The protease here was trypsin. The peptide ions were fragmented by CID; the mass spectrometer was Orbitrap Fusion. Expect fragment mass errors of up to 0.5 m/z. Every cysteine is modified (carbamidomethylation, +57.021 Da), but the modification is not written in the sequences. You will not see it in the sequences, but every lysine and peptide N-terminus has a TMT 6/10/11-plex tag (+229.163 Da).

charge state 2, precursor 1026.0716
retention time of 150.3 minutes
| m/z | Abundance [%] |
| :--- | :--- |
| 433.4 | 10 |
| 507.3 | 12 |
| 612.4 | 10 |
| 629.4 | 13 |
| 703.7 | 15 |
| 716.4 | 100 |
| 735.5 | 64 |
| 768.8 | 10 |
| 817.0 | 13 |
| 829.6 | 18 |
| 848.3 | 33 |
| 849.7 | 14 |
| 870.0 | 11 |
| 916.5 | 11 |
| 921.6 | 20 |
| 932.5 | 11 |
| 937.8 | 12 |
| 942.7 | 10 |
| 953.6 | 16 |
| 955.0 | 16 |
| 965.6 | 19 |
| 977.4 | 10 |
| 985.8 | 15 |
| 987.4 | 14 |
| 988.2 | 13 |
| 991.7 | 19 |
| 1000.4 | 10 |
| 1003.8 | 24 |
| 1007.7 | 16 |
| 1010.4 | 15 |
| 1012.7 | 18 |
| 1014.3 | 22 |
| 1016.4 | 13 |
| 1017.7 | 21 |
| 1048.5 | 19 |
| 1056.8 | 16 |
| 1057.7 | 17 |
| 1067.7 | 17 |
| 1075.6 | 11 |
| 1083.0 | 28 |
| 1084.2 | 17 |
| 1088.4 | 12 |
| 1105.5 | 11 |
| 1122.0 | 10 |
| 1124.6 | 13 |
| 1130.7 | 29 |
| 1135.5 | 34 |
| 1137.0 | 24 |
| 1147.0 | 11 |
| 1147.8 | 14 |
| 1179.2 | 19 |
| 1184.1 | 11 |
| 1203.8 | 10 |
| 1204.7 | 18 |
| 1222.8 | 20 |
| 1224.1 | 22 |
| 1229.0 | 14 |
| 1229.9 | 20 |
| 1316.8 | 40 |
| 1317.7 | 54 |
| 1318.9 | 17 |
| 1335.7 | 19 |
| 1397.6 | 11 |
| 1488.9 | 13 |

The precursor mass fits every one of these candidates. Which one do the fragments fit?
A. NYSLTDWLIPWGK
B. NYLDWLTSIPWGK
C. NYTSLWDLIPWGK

B fits best. Matching b and y ions: 7 for A, 13 for B and 8 for C.

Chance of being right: 0.99
Matched peaks:
433.4  y2
716.4  y4
829.6  y5
916.5  y6
1017.7  y7
1130.7  y8
1316.8  y9
507.3  b2
735.5  b4
921.6  b5
1135.5  b7
1222.8  b8
1335.7  b9
1204.7  b8-H2O
1317.7  b9-H2O